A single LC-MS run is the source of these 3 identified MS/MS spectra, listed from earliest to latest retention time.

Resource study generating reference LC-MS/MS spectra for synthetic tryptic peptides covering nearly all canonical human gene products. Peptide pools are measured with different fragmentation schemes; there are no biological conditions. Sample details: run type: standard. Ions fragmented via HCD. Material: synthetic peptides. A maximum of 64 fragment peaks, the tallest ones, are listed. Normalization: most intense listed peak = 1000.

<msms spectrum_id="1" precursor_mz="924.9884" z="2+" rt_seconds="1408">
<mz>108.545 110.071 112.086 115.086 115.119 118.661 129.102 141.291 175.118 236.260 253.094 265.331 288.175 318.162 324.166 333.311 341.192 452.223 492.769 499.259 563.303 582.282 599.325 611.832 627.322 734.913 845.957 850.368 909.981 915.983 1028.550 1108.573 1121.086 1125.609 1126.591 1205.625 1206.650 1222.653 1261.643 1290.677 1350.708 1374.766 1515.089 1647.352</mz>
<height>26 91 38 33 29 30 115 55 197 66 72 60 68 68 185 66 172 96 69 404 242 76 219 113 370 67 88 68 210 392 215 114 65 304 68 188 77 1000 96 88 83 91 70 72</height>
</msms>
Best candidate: ASPSRQPPPGGSGLLQGSR, probability 0.90
Calculated monoisotopic mass: 1847.9602 Da
Residues the ladder does not order: A1-S2, P3-R5, P9-S18
Assignments:
imm. R-NH3 112.086
y1+ 175.118
internal PSR 341.192
b5+ 499.259
y12++ 563.303
a6+ 599.325
y13++ 611.832
b6+ 627.322
y17++ 845.957
precursor-H2O++ 915.983
y11+ 1028.550
y12-NH3+ 1108.573
y12+ 1125.609
y13-NH3+ 1205.625
y13+ 1222.653
y14+ 1350.708

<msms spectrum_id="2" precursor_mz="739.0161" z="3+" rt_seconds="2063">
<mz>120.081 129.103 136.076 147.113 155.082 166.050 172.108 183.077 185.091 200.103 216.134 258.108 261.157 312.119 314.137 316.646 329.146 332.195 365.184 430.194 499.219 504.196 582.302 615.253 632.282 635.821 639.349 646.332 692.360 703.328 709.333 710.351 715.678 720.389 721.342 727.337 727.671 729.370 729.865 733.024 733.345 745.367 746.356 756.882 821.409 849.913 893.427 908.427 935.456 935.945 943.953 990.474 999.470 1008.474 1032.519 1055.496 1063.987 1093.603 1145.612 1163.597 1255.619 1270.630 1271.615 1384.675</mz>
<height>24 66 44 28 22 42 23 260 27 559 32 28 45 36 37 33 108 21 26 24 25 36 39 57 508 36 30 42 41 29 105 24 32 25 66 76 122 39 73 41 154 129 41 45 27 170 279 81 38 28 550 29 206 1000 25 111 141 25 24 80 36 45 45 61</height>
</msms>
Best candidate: AQETSGEEISKFYLPNC[+57.0215]NK, probability 0.99
Calculated monoisotopic mass: 2214.0263 Da
Residues the ladder does not order: A1-Q2, S10-K11, P15-C17
Assignments:
imm. F 120.081
y1-H2O+ 129.103
imm. Y 136.076
y1+ 147.113
a2+ 172.108
b2-NH3+ 183.077
b2+ 200.103
internal SK 216.134
internal QE 258.108
y2+ 261.157
b3-NH3+ 312.119
y5++ 316.646
b3+ 329.146
b4+ 430.194
b5-H2O+ 499.219
y5-NH3+ 615.253
y5+ 632.282
y10++ 635.821
y11++ 692.360
b13-NH3++ 727.337
precursor-NH3+++ 733.345
y6+ 745.367
y12++ 756.882
y13++ 821.409
y14++ 849.913
y15++ 893.427
y7+ 908.427
y16++ 943.953
y17-H2O++ 999.470
y17++ 1008.474
y8+ 1055.496
y18-NH3++ 1063.987
y10+ 1270.630

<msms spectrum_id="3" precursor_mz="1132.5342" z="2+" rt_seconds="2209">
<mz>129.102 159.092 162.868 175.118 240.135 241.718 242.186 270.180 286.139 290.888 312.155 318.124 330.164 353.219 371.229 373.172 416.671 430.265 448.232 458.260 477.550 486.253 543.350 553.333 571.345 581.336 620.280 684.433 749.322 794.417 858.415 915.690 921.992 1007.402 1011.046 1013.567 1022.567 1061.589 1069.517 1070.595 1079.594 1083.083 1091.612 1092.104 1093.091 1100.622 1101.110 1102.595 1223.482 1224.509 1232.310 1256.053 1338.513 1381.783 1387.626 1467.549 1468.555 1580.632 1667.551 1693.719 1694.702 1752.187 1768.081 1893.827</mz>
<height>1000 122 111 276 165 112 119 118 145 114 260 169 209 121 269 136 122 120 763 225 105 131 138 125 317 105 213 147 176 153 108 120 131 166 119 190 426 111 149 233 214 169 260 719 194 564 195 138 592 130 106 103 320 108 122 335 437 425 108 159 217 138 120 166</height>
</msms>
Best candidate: IKESLLLEDSEEEEGDLC[+57.0215]R, probability 0.99
Calculated monoisotopic mass: 2263.0526 Da
Residues the ladder does not order: I1-K2, S10-E11, G15-D16, L17-C18
Assignments:
y1+ 175.118
b2+ 242.186
internal GDL 286.139
internal ESL-H2O 312.155
y2-NH3+ 318.124
internal ESL 330.164
b3-H2O+ 353.219
b3+ 371.229
a4+ 430.265
y3+ 448.232
b4+ 458.260
a5+ 543.350
b5-H2O+ 553.333
b5+ 571.345
y5+ 620.280
b6+ 684.433
y6+ 749.322
y8+ 1007.402
y10+ 1223.482
y11+ 1338.513
y12+ 1467.549
y12+ isotope 1468.555
y13+ 1580.632
y14+ 1693.719
y16+ 1893.827